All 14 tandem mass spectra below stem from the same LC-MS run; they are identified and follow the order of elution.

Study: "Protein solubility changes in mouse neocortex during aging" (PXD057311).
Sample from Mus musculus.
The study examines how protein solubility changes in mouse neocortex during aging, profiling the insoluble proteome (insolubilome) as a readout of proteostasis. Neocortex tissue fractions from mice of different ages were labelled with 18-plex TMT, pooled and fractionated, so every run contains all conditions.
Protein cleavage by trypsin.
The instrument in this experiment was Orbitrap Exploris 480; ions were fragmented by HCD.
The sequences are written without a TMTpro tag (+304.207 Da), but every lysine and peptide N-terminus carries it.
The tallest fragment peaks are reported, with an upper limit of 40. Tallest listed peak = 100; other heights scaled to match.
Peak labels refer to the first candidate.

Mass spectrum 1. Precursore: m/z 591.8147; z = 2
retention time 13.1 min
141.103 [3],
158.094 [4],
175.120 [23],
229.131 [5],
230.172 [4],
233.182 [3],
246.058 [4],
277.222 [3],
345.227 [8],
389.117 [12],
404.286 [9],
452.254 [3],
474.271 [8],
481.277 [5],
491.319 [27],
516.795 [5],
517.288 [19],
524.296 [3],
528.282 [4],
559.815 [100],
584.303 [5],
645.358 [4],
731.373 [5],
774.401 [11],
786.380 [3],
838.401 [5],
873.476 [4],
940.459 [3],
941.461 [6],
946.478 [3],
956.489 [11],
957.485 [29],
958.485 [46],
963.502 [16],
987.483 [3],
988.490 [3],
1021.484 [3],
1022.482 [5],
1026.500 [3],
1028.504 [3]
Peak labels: precursor-CH4SO(2+) at 559.82 | y1 at 175.12 | b4-CH4SO at 774.40 | y4 at 474.27 | y3 at 345.23 | b4 at 838.40 | y6 at 731.37 | y2-NH3 at 229.13 | b3-CH4SO at 645.36 | y1-NH3 at 158.09 | b5-CH4SO at 873.48 | b1 at 452.25
Hits: {"M[Oxidation]QEEVAR": "90%"}
Formula: C42[13C]7H84N12[15N]2O17S | Backbone bonds with an ion: 4 of 6 | Species: Mus musculus

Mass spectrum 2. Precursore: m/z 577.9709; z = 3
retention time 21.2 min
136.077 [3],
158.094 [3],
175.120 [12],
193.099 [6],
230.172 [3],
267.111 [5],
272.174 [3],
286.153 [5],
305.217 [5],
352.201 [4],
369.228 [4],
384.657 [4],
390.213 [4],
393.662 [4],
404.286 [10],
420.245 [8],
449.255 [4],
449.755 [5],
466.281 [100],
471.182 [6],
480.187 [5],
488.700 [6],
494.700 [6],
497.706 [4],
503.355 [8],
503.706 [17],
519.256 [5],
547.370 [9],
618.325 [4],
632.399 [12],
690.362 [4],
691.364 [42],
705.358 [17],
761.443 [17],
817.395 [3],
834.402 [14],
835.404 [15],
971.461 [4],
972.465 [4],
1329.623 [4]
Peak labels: y6 at 705.36 | b4 at 761.44 | y7 M+1 at 835.40 | y7 at 834.40 | b3 at 632.40 | y1 at 175.12 | b1 at 404.29 | b2 at 503.36 | y4 at 519.26 | whole tag at 305.22 | b5(2+) at 449.76 | y8 M+1 at 972.47 | y8 at 971.46 | y5 at 618.33 | y3 at 390.21 | y1-NH3 at 158.09
Hits: {"VVEEHESVEQSR": "99%"}
Formula: C66[13C]7H119N19[15N]2O27 | Backbone bonds with an ion: 10 of 11 | Species: Mus musculus

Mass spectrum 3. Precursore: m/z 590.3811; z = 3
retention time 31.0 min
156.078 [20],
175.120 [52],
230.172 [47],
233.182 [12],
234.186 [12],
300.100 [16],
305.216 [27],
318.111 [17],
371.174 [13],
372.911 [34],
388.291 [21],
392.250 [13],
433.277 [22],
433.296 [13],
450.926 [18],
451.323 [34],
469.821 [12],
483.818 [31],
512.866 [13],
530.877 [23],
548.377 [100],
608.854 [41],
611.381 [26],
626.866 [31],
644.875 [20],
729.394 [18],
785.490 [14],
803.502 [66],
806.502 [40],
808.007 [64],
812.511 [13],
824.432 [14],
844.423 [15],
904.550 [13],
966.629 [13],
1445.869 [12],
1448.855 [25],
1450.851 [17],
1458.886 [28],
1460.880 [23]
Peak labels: y2 at 548.38 | y5 at 803.50 | y1 at 451.32 | b3(2+) at 483.82 | whole tag at 305.22 | b6(2+) at 611.38 | b1 at 433.28 | y5-H2O at 785.49 | b3 at 966.63 | b2(2+) at 433.30 | y6 at 904.55
Hits: {"QKTPGTPK": "98%"}
Formula: C61[13C]21H140N14[15N]6O21 | Backbone bonds with an ion: 5 of 7 | Species: Mus musculus

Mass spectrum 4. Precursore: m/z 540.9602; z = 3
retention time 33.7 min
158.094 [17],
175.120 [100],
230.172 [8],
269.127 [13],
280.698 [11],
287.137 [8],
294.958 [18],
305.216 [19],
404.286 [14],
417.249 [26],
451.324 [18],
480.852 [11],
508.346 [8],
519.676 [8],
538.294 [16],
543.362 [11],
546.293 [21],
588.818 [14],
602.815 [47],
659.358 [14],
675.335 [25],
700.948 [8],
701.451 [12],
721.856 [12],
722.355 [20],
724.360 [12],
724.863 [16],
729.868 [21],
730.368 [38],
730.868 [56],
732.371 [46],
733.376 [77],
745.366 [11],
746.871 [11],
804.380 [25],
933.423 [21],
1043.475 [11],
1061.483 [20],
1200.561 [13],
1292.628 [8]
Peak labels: y1 at 175.12 | b7(2+) at 602.82 | y3 at 417.25 | y6 at 804.38 | y5 at 675.34 | y7 at 933.42 | y4 at 546.29 | y8 at 1061.48 | whole tag at 305.22 | y1-NH3 at 158.09 | b6(2+) at 538.29 | b8(2+) at 659.36 | b1 at 404.29 | y9-NH3 at 1200.56 | b2-NH3 at 543.36 | y8-H2O at 1043.48 | b2(2+) at 280.70 | y2-NH3 at 287.14
Hits: {"VRQEEEELER": "99%"}
Formula: C61[13C]7H114N18[15N]2O25 | Backbone bonds with an ion: 9 of 9 | Species: Mus musculus

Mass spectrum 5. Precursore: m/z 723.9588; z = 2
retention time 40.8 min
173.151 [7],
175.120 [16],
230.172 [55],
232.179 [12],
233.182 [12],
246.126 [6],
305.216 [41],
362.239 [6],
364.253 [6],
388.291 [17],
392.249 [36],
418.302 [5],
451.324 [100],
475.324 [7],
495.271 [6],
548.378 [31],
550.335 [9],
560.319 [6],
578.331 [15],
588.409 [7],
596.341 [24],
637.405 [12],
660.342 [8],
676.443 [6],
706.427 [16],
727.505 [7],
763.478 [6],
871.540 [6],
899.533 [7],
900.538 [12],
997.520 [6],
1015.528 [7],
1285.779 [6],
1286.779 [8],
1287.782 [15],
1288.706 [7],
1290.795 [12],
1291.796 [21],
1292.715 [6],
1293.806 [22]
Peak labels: y1 at 451.32 | whole tag at 305.22 | y2 at 548.38 | b3 at 588.41 | b2 at 475.32 | b6 at 899.53 | a6 at 871.54 | b1 at 362.24
Hits: {"GILSSHPK": "98%"}
Formula: C53[13C]14H113N13[15N]4O17 | Backbone bonds with an ion: 5 of 7 | Species: Mus musculus

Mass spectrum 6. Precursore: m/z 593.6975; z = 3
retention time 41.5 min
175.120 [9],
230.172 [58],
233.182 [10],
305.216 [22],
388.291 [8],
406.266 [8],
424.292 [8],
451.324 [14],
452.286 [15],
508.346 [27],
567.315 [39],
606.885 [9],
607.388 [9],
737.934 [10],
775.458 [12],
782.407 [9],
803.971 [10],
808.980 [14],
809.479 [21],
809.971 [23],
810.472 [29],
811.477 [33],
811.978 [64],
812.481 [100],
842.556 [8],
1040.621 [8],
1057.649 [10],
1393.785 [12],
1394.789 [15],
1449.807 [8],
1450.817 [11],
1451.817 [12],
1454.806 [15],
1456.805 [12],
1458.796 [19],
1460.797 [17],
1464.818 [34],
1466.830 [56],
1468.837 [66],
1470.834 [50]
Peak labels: b2 at 567.32 | y2 at 508.35 | whole tag at 305.22 | b1 at 452.29 | y1 at 451.32 | y6(2+) M+1 at 607.39 | y6(2+) at 606.89 | b4 at 782.41 | a1 at 424.29
Hits: {"FDQSGKGK": "90%"}
Formula: C61[13C]21H134N14[15N]6O22 | Backbone bonds with an ion: 5 of 7 | Species: Mus musculus

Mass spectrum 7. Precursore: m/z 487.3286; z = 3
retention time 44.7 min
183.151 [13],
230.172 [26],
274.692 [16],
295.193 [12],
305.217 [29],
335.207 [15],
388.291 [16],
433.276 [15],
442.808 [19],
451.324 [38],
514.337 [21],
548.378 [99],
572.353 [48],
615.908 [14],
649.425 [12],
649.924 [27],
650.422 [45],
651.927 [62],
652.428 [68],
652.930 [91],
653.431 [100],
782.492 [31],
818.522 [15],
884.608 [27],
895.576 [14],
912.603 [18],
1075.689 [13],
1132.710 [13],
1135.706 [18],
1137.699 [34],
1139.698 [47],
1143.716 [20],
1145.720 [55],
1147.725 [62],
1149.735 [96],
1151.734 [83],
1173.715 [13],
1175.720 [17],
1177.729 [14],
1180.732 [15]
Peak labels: y2 at 548.38 | b2-NH3 at 572.35 | y1 at 451.32 | b4-NH3 at 782.49 | whole tag at 305.22 | a5 at 884.61 | b5 at 912.60 | y2(2+) at 274.69 | b3-NH3(2+) at 335.21 | b1 at 433.28 | b5-NH3 at 895.58 | b2(2+) at 295.19
Hits: {"QRPLLPK": "98%"}
Formula: C55[13C]14H120N14[15N]4O15 | Backbone bonds with an ion: 4 of 6 | Species: Mus musculus

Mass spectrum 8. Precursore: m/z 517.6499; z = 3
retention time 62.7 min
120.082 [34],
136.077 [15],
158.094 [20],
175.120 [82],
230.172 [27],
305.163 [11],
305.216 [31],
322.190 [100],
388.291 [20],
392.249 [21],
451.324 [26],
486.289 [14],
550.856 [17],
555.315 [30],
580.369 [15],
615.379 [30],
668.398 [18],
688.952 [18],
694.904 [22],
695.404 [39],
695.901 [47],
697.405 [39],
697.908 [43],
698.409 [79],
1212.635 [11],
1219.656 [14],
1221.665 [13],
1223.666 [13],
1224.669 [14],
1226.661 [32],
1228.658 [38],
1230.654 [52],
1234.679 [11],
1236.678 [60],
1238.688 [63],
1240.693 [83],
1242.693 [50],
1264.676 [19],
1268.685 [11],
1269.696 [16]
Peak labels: y2 at 322.19 | y1 at 175.12 | imm F at 120.08 | whole tag at 305.22 | b5(2+) at 615.38 | b2 at 555.32 | b1 at 392.25 | y1-NH3 at 158.09 | b3 at 668.40 | b4(2+) at 550.86 | imm Y at 136.08 | y2-NH3 at 305.16
Hits: {"SYLKEFR": "99%"}
Formula: C60[13C]14H117N13[15N]4O18 | Backbone bonds with an ion: 6 of 6 | Species: Mus musculus

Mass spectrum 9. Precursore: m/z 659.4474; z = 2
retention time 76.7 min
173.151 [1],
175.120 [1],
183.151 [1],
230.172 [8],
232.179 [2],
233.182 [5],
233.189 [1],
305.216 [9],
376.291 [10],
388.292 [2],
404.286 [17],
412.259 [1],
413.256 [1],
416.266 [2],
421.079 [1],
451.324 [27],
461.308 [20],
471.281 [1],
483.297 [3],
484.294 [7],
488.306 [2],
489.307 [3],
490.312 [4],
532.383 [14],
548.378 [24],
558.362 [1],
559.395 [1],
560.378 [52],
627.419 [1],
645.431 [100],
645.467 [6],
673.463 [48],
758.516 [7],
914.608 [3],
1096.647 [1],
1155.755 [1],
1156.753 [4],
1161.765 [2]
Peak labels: y3 at 645.43 | b3 at 560.38 | b4 at 673.46 | y1 at 451.32 | y2 at 548.38 | b2 at 461.31 | b1 at 404.29 | a3 at 532.38 | a1 at 376.29 | whole tag at 305.22 | y4 at 758.52 | a4 at 645.47 | y6 at 914.61 | y3-H2O at 627.42
Hits: {"VGVIPPK": "98%"}
Formula: C50[13C]14H110N10[15N]4O14 | Backbone bonds with an ion: 6 of 6

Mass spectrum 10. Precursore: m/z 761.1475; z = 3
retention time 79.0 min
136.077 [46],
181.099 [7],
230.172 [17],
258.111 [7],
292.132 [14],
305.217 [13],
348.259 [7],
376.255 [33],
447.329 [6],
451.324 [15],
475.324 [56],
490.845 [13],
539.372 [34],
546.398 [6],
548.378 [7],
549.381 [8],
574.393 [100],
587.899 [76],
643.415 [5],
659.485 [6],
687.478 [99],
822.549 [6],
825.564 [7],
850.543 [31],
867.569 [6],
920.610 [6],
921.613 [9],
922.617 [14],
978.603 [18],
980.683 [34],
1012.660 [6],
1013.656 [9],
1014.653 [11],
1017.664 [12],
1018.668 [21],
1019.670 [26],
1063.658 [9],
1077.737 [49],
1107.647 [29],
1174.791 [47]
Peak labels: b3 at 574.39 | b4 at 687.48 | y5(2+) at 587.90 | b2 at 475.32 | y4 at 1077.74 | y5 at 1174.79 | imm Y at 136.08 | y4(2+) at 539.37 | y3 at 980.68 | b1 at 376.26 | b5 at 850.54 | b7 at 1107.65 | b6 at 978.60 | y1 at 451.32 | int YQ at 292.13 | y3(2+) at 490.85 | whole tag at 305.22 | a1 at 348.26 | int QE at 258.11 | a2 at 447.33 | a3 at 546.40 | a5 at 822.55 | a4 at 659.49 | y6-H2O(2+) at 643.42
Hits: {"AVVIYQEPPPKK": "99%"}
Formula: C89[13C]21H180N18[15N]6O26 | Backbone bonds with an ion: 10 of 11 | Species: Mus musculus

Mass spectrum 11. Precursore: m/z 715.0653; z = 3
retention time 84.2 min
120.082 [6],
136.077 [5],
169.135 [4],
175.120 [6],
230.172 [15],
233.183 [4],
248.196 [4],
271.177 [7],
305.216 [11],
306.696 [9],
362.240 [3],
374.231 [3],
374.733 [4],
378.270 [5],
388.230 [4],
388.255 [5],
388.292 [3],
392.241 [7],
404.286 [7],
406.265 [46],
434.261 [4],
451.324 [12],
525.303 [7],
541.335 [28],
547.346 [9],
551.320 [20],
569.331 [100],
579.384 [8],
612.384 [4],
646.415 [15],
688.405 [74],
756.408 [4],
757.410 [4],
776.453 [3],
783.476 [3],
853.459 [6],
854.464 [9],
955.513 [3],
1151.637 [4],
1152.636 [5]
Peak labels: whole tag at 305.22 | b3(2+) at 306.70 | b2(2+) at 271.18 | b1 at 404.29 | imm F at 120.08 | y1 at 175.12 | y9 at 853.46 | imm Y at 136.08 | b3 at 612.38 | b4(2+) at 388.23 | y8 at 756.41
Hits: {"VHAYFAPVTPPPSVGGSR": "90%"}
Formula: C93[13C]7H152N24[15N]2O26 | Backbone bonds with an ion: 7 of 17 | Species: Mus musculus

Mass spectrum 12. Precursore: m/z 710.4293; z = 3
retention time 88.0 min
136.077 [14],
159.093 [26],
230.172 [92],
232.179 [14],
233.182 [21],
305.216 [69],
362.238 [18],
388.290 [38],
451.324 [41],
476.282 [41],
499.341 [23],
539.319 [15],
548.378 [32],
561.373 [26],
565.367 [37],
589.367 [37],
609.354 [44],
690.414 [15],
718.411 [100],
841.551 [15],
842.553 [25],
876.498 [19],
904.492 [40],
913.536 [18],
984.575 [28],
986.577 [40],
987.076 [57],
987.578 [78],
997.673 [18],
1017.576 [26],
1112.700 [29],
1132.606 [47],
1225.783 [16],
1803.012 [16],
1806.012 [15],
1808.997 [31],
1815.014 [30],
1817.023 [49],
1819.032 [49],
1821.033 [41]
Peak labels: b4 at 718.41 | whole tag at 305.22 | b7 at 1132.61 | b2 at 476.28 | y1 at 451.32 | b5 at 904.49 | y2 at 565.37 | b3 at 589.37 | y4 at 1112.70 | a3 at 561.37 | b6 at 1017.58 | imm W at 159.09 | y3(2+) at 499.34 | a5 at 876.50 | y3 at 997.67 | b1 at 362.24 | y5 at 1225.78 | a4 at 690.41
Hits: {"GNLEWLDKNK": "99%"}
Formula: C78[13C]21H160N18[15N]6O26 | Backbone bonds with an ion: 9 of 9 | Species: Mus musculus

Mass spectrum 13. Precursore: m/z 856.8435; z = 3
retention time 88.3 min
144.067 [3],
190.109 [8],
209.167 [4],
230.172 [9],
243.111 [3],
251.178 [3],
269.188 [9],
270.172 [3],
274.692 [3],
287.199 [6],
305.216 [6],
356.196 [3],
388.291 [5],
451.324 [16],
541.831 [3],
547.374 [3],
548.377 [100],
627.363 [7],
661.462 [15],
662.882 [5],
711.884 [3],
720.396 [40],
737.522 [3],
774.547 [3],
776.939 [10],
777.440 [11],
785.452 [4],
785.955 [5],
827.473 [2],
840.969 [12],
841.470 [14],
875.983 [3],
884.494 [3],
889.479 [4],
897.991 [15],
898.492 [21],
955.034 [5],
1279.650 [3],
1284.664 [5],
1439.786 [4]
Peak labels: y2 at 548.38 | b9(2+) at 720.40 | b12(2+) M+1 at 898.49 | y1 at 451.32 | y3 at 661.46 | b12(2+) at 897.99 | b11(2+) M+1 at 841.47 | b11(2+) at 840.97 | b10(2+) M+1 at 777.44 | b10(2+) at 776.94 | b7(2+) at 627.36 | whole tag at 305.22 | b8(2+) at 662.88 | b12-NH3(2+) at 889.48 | b9 at 1439.79 | b1 at 737.52 | y2(2+) at 274.69 | b9-NH3(2+) at 711.88 | y4 at 774.55 | int LQN at 356.20 | b5(2+) at 541.83 | int QN at 243.11
Hits: {"KNSGSGNADLQNLLPK": "99%"}
Formula: C93[13C]21H193N25[15N]6O34 | Backbone bonds with an ion: 11 of 15 | Species: Mus musculus

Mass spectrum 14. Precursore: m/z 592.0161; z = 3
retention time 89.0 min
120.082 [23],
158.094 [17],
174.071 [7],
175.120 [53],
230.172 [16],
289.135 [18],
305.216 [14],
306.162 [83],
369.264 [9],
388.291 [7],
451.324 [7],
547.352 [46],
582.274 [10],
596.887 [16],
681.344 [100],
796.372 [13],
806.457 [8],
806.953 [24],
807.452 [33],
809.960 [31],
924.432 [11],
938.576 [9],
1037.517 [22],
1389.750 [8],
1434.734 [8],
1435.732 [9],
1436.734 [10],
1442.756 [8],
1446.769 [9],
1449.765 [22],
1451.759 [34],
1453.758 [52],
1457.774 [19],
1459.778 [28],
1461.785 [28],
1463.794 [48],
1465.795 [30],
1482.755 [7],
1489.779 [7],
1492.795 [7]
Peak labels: y5 at 681.34 | y2 at 306.16 | y1 at 175.12 | b4(2+) at 547.35 | imm F at 120.08 | y8 at 1037.52 | y2-NH3 at 289.14 | y1-NH3 at 158.09 | b5(2+) at 596.89 | whole tag at 305.22 | y6 at 796.37 | y7 at 924.43 | y4 at 582.27 | b1(2+) at 369.26
Hits: {"KLQDVFEMR": "99%"}
Formula: C67[13C]14H134N16[15N]4O21S | Backbone bonds with an ion: 7 of 8